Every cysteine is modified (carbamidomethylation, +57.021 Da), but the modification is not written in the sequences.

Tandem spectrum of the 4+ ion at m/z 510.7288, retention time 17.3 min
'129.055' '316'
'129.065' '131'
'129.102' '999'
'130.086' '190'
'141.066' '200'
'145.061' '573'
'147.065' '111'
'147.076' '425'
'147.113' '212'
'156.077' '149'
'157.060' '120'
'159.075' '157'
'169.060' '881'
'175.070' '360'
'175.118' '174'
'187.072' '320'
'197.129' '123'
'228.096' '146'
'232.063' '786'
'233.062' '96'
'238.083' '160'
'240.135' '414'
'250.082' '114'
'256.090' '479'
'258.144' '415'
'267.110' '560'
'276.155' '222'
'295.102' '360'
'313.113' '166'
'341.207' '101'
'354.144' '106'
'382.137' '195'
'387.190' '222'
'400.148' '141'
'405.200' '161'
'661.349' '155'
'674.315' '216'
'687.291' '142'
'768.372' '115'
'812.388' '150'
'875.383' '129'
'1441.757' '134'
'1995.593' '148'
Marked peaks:
129.102 y1-H2O+
130.086 y1-NH3+
147.113 y1+
159.075 a2+
169.060 b2-H2O+
187.072 b2+
256.090 b3-H2O+
258.144 y2-H2O+
276.155 y2+
313.113 b4-H2O+
387.190 y3-H2O+
400.148 b5-H2O+
405.200 y3+
661.349 y5+
674.315 y11++
768.372 y13++
875.383 y16-NH3++
Candidates, best first: {"EGSGSSSTGEQKEDQKEEK": 0.90}
Calculated mass: 2038.8927 Da
Bond coverage: 7 of 18
Protein: Stress-70 protein, mitochondrial (Hspa9, P48721)
Position in protein: 660-678
Taxon: Rattus norvegicus
Order not fixed by the main ion series: E1-G2, S3-S6, S7-T8, G9-D14, Q15-K16

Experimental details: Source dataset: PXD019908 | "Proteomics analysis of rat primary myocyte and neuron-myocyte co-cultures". Sample source (organism): Rattus norvegicus. Protein digestion was performed with trypsin. MS/MS acquired on Q Exactive.